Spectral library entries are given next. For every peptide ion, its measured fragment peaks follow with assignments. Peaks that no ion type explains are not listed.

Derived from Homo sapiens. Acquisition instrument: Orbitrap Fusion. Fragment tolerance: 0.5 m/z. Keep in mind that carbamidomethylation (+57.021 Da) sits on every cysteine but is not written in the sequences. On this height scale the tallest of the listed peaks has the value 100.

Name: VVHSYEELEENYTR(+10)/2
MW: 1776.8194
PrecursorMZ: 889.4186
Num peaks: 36
171.1 12 a2
185.1 37 y1
268.1 6 y2-H2O
286.1 6 y2
318.2 8 b3-H2O
336.2 37 b3
395.2 100 a4
405.1 8 b4-H2O
423.2 12 b4
563.2 11 y4
568.3 5 b5-H2O
692.3 14 y5
693.3 7 y5 M+1
781.5 39 y12-H2O²⁺
790.6 48 y12²⁺
821.3 14 y6
822.3 6 y6 M+1
826.4 15 b7-H2O
844.4 7 b7
880.5 11 precursor-H2O²⁺
934.4 17 y7
935.3 9 y7 M+1
1063.4 21 y8
1064.4 10 y8 M+1
1192.5 28 y9
1193.5 20 y9 M+1
1338.6 6 y10-NH3
1339.5 6 y10-NH3 M+1
1355.6 35 y10
1356.5 36 y10 M+1
1424.5 6 y11-H2O
1425.5 6 y11-NH3
1442.6 63 y11
1443.6 58 y11 M+1
1579.6 8 y12
1580.6 8 y12 M+1
P(correct): 99%

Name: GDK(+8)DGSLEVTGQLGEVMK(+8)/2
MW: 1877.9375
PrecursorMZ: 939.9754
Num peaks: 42
155.1 40 y1
268.1 14 y2-H2O
286.2 64 y2
291.1 17 b3-H2O
309.1 13 b3
385.2 37 y3
406.2 27 b4-H2O
424.2 49 b4
481.3 22 b5
514.3 15 y4
550.3 14 b6-H2O
568.3 24 b6
571.3 64 y5
572.2 14 y5 M+1
653.2 15 a7
663.3 15 b7-H2O
667.4 12 y6-NH3
681.3 20 b7
684.4 40 y6
792.3 14 b8-H2O
810.4 23 b8
812.4 15 y7
869.5 45 y8
870.5 17 y8 M+1
909.4 29 b9
910.4 16 b9 M+1
931.1 33 precursor-H2O²⁺
970.5 100 y9
971.5 35 y9 M+1
1010.4 14 b10
1069.5 70 y10
1070.6 36 y10 M+1
1198.5 65 y11
1199.6 40 y11 M+1
1311.6 46 y12
1312.6 28 y12 M+1
1398.7 19 y13
1455.7 36 y14
1456.7 32 y14 M+1
1494.6 12 b15
1570.7 21 y15
1571.6 24 y15 M+1
P(correct): 99%

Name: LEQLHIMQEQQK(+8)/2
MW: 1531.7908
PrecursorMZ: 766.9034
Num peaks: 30
137.1 60 y1-H2O
155.1 35 y1
215.1 29 a2
243.1 35 b2
265.1 26 y2-H2O
283.1 27 y2
371.1 100 b3
394.1 26 y3-NH3
522.3 19 y4-H2O
525.4 43 y8²⁺
540.3 29 y4
593.3 33 a5
621.3 54 b5
622.3 20 b5 M+1
651.3 27 y5-NH3
668.4 23 y5
734.4 70 b6
735.4 23 b6 M+1
782.4 21 y6-NH3
799.4 75 y6
800.3 28 y6 M+1
865.4 20 b7
895.3 23 y7-NH3
912.4 76 y7
913.4 26 y7 M+1
993.5 23 b8
1049.5 77 y8
1050.5 39 y8 M+1
1162.5 26 y9
1250.5 19 b10
P(correct): 99%